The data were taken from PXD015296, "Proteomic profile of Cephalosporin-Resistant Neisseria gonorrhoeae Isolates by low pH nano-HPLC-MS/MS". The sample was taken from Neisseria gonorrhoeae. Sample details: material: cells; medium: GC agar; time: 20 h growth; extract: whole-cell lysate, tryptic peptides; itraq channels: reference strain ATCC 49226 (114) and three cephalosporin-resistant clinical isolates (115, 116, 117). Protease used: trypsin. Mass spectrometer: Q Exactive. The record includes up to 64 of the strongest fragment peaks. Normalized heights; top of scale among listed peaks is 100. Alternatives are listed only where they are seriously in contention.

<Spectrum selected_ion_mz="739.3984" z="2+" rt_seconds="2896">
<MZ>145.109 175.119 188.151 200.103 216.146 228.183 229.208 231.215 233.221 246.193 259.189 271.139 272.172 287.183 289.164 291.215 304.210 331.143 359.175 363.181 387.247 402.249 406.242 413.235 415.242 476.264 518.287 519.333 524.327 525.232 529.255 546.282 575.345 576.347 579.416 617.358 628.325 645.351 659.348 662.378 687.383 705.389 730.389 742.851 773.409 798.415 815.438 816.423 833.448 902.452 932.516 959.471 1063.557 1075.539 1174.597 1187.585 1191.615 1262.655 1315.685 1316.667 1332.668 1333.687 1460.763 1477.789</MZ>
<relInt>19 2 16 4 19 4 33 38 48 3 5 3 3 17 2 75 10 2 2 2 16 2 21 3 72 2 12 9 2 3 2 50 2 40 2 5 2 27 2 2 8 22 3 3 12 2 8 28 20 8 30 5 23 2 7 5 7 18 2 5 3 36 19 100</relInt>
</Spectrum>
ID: (itraq4)-AAQMVQEGLDK(itraq4)
Probability correct: 0.99
Modifications: an iTRAQ 4-plex tag on the N-terminus and an iTRAQ 4-plex tag on K11
Theoretical neutral mass: 1476.7850 Da
Error: -1.9 ppm
Intensity explained: 74%
Bond coverage: 10 of 10
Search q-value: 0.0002
Residues whose order the peaks leave open: none
Annotation: 145.109 is intact tag; 188.151 is a1; 200.103 is int. AQ; 216.146 is b1; 259.189 is a2; 287.183 is b2; 291.215 is y1; 331.143 is int. AQM; 359.175 is int. QMV; 387.247 is a3; 406.242 is y2; 415.242 is b3; 518.287 is a4; 529.255 is b4-NH3; 546.282 is b4; 576.347 is y4; 617.358 is a5; 628.325 is b5-NH3; 645.351 is b5; 687.383 is y5-H2O; 705.389 is y5; 730.389 is parent-H2O 2+; 773.409 is b6; 815.438 is y6-H2O; 816.423 is y6-NH3; 833.448 is y6; 902.452 is b7; 932.516 is y7; 959.471 is b8; 1063.557 is y8; 1174.597 is y9-NH3; 1187.585 is b10; 1191.615 is y9; 1262.655 is y10; 1477.789 is parent